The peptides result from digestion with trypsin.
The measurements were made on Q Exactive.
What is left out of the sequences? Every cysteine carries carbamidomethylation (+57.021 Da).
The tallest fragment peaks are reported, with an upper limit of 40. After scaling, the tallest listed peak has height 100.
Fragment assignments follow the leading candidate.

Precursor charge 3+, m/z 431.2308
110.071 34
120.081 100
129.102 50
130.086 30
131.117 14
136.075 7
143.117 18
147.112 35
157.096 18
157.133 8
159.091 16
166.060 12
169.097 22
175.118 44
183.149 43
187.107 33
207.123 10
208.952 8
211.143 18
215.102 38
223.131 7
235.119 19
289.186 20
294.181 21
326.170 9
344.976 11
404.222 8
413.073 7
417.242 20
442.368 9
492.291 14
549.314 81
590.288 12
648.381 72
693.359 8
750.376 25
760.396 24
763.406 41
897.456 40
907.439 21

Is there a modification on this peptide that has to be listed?
No modification to report.

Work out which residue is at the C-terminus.
Lysine (K).

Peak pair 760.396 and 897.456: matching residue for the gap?
For a gap of 137.060, the match is histidine (H), with residue mass 137.059.

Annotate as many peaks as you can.
y1-H2O = 129.10, y8 = 897.46, y1 = 147.11, imm. H = 110.07, y1-NH3 = 130.09, y7 = 760.40, y3 = 289.19, a2 = 157.10, imm. W = 159.09, y5 = 590.29

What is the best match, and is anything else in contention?
SPLPHGIWDAAK
Match confidence: 99%
Probable co-eluting peptide: VDVGAFVR (2+), giving y1 = 175.12, b2 = 215.10, y4 = 492.29, y5 = 549.31, y6 = 648.38, y7 = 763.41